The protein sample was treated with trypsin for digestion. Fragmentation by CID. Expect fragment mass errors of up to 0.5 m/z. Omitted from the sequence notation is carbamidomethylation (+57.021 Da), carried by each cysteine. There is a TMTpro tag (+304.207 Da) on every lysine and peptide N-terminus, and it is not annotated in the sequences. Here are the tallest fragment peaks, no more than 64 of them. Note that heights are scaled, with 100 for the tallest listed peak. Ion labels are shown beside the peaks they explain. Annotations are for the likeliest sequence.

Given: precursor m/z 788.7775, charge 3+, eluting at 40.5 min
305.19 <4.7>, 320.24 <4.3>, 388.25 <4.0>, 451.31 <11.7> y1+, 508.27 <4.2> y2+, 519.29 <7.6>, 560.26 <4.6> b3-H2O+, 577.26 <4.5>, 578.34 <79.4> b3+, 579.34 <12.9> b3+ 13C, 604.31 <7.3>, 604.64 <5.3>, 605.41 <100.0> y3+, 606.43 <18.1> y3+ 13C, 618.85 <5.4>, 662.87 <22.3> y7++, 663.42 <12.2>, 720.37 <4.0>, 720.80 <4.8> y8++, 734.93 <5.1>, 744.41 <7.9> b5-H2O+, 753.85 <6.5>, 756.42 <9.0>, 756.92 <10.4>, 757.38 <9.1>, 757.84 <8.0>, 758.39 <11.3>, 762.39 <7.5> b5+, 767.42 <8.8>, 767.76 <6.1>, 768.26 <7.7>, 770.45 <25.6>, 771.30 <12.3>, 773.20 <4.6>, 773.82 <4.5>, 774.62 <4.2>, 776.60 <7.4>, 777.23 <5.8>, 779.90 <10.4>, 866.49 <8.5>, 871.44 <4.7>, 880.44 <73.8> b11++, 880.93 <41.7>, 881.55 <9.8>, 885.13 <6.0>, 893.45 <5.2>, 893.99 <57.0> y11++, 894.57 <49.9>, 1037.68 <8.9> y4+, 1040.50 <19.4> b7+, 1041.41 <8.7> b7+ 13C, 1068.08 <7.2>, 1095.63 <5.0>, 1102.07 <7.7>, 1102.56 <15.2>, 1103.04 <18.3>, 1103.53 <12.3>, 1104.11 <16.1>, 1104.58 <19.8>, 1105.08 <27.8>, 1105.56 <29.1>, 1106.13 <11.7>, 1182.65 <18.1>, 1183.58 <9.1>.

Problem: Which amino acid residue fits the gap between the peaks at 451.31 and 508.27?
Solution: That is a gap of 56.96, so it matches glycine (G) (residue mass 57.02).

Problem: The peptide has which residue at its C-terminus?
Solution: That is lysine (K).

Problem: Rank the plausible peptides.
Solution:
- GTDPSYDSSLKPGK (confidence 0.99)

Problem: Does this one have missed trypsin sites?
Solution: None present.